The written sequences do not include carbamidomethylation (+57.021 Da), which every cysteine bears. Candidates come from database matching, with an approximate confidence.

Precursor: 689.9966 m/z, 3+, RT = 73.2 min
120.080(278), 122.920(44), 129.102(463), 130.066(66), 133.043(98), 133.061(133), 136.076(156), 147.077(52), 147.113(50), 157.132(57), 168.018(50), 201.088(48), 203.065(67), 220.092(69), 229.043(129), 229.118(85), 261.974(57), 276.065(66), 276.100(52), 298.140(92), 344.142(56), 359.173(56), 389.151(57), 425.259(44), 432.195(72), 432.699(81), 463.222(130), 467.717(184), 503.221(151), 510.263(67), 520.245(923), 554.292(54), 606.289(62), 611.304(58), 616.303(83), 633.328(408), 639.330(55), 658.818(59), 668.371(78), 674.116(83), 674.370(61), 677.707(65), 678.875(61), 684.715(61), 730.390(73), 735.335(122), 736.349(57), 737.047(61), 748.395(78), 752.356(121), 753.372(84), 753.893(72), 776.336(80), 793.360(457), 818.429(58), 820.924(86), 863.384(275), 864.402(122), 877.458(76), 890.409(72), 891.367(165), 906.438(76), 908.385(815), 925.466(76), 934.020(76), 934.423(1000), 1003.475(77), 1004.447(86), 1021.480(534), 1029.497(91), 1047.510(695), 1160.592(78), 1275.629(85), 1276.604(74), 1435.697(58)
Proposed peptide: KGFGTDEQAIIDCLGSRSN
ID confidence: 0.99
PTMs: only the fixed ones
Formula: C85H138N26O32S
Calculated mass: 2066.9691 Da
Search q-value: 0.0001
Source protein: Annexin A11 (ANXA11, P50995)
Location: 214-232
Species: Homo sapiens
Order taken from the database: K1-D6, S16-R17
Ions assigned: 133.061 (y1), 220.092 (y2), 463.222 (y4), 520.245 (y5), 633.328 (y6), 793.360 (y7), 908.385 (y8), 1021.480 (y9), 606.289 (b6), 735.335 (b7), 863.384 (b8), 432.195 (b8++), 934.423 (b9), 467.717 (b9++), 1047.510 (b10), 1160.592 (b11), 1275.629 (b12), 203.065 (y2-NH3), 359.173 (y3-NH3), 503.221 (y5-NH3), 616.303 (y6-NH3), 776.336 (y7-NH3), 891.367 (y8-NH3), 1003.475 (y9-H2O), 1004.447 (y9-NH3), 658.818 (y12-NH3++), 1029.497 (b10-H2O), 229.118 (int(ID)), 276.065 (int(DC)), 120.080 (Imm-F), 133.043 (Imm-C(cam))

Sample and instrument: The sample derives from Homo sapiens. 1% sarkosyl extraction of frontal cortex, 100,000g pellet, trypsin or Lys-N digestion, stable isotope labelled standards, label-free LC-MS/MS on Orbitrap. Sample details: material: frontal cortex; clinical group: Alzheimer's disease. Digestion of the proteins employed Lys-N. How were the spectra acquired? On Orbitrap Eclipse, using HCD.